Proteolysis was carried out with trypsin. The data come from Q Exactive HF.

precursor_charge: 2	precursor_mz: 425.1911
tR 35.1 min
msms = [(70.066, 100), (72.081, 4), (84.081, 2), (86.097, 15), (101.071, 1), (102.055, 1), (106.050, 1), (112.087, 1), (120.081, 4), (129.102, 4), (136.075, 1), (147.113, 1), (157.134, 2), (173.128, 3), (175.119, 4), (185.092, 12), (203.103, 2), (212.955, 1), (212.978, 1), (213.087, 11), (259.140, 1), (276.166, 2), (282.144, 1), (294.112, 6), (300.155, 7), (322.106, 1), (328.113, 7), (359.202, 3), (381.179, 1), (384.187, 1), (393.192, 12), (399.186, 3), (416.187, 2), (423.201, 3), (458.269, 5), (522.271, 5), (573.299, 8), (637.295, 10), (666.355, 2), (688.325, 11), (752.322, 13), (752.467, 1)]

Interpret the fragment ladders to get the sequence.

Precursor m/z 425.1911 at 2+ works out to 848.368 Da neutral mass.

Here is the y series, read from the C-terminus and starting from water plus a proton (19.018):
y1 175.119: +156.101 = R
y2 276.166: +101.047 = T
y3 423.201: +147.035 = M(+15.99)
y4 522.271: +99.070 = V
y5 637.295: +115.024 = D
y6 752.322: +115.027 = D
Going from the last y ion to the whole peptide (MH+): 97.05 = P

The b-ion series, read from the N-terminus, with a start of 1.007 (one proton):
b2 213.087: +212.080 = a gap that fits D + P (order open)
b3 328.113: +115.026 = D

The sequence assigned to this spectrum is PDDVM[Oxidation]TR, and its computed mass is 848.370 Da.

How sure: very high
Fragment matches: 175.119 y1+ | 276.166 y2+ | 423.201 y3+ | 522.271 y4+ | 637.295 y5+ | 752.322 y6+ | 213.087 b2+ | 328.113 b3+ | 259.140 y2-NH3+ | 359.202 y3-CH4SO+ | 458.269 y4-CH4SO+ | 573.299 y5-CH4SO+ | 688.325 y6-CH4SO+ | 185.092 a2+ | 393.192 precursor-CH4SO++ | 416.187 precursor-H2O++ | 70.066 P immonium | 72.081 V immonium | 112.087 R-NH3 immonium